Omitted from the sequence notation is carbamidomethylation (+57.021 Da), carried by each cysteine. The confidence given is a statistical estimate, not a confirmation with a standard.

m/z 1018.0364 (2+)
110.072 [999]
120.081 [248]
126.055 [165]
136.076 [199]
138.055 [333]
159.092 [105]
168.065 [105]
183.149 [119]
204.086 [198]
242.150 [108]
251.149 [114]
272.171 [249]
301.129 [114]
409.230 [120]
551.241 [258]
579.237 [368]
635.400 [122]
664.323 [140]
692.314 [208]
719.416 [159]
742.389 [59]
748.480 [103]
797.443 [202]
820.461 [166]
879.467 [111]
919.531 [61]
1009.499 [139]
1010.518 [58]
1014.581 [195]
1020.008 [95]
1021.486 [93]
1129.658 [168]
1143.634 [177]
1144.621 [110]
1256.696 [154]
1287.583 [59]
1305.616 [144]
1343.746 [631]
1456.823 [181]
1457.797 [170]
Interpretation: MFYHISLEHEILLHPR
Confidence: 99%
Mods: none
Formula: C95H143N25O23S
Calculated mass: 2034.0509 Da
Mass error: +3.6 ppm
Intensity explained: 66%
Backbone bonds with an ion: 10 of 15
Protein's organism: Homo sapiens
Precursor neutral mass: 2034.058 Da
Order not shown by the fragments: M1-Y3, H9-E10, P15-R16
Ions assigned:
m/z 272.17: y2
m/z 409.23: y3
m/z 635.40: y5
m/z 748.48: y6
m/z 1014.58: y8
m/z 1143.63: y9
m/z 1256.70: y10
m/z 1343.75: y11
m/z 1456.82: y12
m/z 797.44: y13^2+
m/z 579.24: b4
m/z 692.31: b5
m/z 1021.49: b8
m/z 1287.58: b10
m/z 551.24: a4
m/z 664.32: a5
m/z 251.15: internal-HI
m/z 301.13: internal-YH
m/z 110.07: immonium H
m/z 120.08: immonium F
m/z 136.08: immonium Y

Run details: Material from Homo sapiens was analysed. Conditions of this sample: material: cultured cells; method: SILAC triplex (light, medium, heavy), Q Exactive HCD DDA; mixed cell types: embryonic stem cells, embryonic stem cell-derived MSC, bone marrow-derived MSC; extract: cytosolic protein fraction; fraction: 7. Protein digestion was performed with trypsin. The fragmentation method was HCD.